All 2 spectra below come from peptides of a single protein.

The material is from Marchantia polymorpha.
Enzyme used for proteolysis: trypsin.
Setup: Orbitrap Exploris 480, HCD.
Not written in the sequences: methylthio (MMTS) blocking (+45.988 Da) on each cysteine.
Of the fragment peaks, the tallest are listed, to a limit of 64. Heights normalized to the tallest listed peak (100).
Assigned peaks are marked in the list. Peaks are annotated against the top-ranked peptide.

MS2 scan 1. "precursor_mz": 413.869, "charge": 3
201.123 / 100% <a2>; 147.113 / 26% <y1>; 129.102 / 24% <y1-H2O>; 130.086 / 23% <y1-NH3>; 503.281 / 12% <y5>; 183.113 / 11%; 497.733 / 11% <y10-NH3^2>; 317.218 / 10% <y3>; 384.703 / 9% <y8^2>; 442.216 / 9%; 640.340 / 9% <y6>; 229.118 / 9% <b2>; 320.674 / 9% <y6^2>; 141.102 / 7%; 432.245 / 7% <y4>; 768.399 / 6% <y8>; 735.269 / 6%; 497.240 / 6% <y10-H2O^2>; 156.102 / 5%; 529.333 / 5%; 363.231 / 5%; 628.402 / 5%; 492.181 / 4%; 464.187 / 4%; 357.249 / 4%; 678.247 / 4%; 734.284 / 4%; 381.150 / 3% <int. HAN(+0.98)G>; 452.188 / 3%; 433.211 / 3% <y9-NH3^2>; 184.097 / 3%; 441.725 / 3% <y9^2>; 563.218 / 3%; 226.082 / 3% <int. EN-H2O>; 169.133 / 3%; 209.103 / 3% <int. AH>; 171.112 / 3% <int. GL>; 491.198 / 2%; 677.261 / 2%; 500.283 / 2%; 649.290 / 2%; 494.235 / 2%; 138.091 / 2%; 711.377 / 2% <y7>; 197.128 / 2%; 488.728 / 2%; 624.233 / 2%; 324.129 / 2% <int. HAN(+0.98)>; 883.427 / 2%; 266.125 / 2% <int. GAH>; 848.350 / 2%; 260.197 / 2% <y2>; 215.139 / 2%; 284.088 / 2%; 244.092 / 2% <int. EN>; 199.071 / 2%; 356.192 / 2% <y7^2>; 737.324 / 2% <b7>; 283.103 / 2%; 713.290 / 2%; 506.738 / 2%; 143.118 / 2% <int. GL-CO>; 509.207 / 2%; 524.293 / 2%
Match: DLENGAHAN(+0.98)GLK
Est. probability: 0.99

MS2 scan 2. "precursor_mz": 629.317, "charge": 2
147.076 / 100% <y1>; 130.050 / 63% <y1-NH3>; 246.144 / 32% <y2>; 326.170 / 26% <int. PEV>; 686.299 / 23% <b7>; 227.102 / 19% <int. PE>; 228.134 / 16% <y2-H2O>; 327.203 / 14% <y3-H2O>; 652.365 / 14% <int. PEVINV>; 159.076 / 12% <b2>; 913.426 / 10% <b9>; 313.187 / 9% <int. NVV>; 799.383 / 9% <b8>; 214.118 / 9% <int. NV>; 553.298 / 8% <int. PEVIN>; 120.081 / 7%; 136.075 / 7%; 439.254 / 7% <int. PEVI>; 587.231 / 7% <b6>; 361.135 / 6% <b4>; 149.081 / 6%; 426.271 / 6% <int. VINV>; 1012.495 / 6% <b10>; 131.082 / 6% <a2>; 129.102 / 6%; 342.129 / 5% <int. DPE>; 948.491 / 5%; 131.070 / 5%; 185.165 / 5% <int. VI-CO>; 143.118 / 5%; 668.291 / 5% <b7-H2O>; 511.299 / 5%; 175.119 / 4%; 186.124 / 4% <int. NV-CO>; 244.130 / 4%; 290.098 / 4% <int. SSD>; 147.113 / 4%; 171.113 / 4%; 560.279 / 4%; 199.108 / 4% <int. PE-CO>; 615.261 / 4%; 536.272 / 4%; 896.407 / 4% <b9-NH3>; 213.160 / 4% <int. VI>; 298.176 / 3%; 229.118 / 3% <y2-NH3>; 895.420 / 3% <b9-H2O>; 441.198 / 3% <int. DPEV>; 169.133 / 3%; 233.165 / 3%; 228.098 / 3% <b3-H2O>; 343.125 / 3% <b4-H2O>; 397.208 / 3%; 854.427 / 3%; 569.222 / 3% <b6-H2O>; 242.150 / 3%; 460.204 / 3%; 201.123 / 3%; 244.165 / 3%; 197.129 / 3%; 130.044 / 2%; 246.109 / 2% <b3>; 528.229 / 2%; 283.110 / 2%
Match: ASSDPEVINVVQ
Est. probability: 0.99

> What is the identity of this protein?
Nucleobase-ascorbate transporter 12 (AXG93_1433s1060, A0A176W8P5).

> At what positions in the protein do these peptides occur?
DLENGAHANGLK (104-115), ASSDPEVINVVQ (152-163).

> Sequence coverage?
24/747 residues (3%).